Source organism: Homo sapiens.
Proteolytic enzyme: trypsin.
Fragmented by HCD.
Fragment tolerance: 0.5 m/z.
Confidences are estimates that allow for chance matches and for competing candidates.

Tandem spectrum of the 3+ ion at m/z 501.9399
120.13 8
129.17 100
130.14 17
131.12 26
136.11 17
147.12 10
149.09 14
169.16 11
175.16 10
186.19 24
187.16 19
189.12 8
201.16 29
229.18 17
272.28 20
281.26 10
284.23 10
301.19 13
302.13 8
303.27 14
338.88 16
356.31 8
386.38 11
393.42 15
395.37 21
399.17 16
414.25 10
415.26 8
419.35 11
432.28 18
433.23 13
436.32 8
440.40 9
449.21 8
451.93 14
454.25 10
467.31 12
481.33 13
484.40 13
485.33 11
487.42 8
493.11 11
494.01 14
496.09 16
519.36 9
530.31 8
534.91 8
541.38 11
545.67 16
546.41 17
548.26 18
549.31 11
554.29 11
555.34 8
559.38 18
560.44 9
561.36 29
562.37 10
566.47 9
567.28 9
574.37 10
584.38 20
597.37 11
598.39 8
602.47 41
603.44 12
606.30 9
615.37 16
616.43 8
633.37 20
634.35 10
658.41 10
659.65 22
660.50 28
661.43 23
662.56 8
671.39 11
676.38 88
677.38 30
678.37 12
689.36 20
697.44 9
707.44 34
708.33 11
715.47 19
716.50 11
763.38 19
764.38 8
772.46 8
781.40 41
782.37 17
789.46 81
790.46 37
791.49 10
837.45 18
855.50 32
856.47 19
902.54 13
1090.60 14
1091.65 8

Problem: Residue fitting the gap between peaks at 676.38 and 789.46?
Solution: It works out to 113.08, which fits leucine or isoleucine (L/I) (residue mass 113.08).

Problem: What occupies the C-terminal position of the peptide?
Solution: The residue is lysine (K).

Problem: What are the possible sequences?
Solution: GKDISTILDEERK (0.99)

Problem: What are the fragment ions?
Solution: y1 at 147.12, y2 at 303.27, y3 at 432.28, y4 at 561.36, y5 at 676.38, y6 at 789.46, y6(2+) at 395.37, y7 at 902.54, y7(2+) at 451.93, y9 at 1090.60, b2 at 186.19, b3 at 301.19, b4 at 414.25, b7 at 715.47, y1-18 at 129.17, y5-18 at 658.41, b2-17 at 169.16, b3-17 at 284.23, b6-18 at 584.38, y10(2+) or b6 at 602.47, y4 isotope at 562.37, y5 isotope at 677.38, b7 isotope at 716.50, y6 isotope at 790.46, y9 isotope at 1091.65